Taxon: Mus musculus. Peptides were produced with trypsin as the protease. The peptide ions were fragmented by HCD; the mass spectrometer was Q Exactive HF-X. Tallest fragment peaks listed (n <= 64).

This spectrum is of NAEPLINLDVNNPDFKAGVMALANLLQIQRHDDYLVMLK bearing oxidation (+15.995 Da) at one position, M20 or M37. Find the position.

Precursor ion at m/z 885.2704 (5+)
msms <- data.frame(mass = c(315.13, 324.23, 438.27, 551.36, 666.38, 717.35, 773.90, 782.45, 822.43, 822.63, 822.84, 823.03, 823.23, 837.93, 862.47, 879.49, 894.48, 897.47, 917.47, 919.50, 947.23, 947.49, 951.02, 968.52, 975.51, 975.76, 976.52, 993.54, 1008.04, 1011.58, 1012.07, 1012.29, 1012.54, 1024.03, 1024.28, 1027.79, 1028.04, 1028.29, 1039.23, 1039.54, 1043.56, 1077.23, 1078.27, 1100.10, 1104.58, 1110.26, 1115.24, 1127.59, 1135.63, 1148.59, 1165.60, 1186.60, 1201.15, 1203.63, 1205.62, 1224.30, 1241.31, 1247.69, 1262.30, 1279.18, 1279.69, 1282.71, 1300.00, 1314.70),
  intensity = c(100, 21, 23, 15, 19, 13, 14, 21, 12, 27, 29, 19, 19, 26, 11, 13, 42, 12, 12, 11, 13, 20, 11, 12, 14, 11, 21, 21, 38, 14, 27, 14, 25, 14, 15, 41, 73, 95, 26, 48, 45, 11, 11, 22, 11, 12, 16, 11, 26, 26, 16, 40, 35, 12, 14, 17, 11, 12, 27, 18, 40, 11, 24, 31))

The modified site is M37, giving NAEPLINLDVNNPDFKAGVMALANLLQIQRHDDYLVM[+15.9949]LK. A fit to y(14)++ at 894.48, y(16)++ at 1008.04 and y(17)++ at 1043.56 is obtained with M37 and not with M20.

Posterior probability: 0.90
Assignments: 315.13: b(3) | 324.23: internal PLI | 438.27: internal PLIN | 551.36: internal PLINL | 666.38: internal PLINLD | 717.35: y(11)++ | 773.90: y(12)++ | 782.45: y(6) | 837.93: y(13)++ | 862.47: y(14)-CH4SO++ | 894.48: y(14)++ | 897.47: y(7) | 919.50: y(24)+++ | 951.02: y(15)++ | 968.52: y(25)+++ | 1008.04: y(16)++ | 1039.23: y(27)+++ | 1043.56: y(17)++ | 1077.23: y(28)+++ | 1100.10: y(18)++ | 1115.24: y(29)+++ | 1135.63: y(19)++ | 1186.60: y(31)+++ | 1201.15: y(20)++ | 1224.30: y(32)+++ | 1262.30: y(33)+++ | 1279.18: y(22)++ | 1279.69: y(22)++ isotope | 1282.71: y(23)-CH4SO++ | 1300.00: y(34)+++ | 1314.70: y(23)++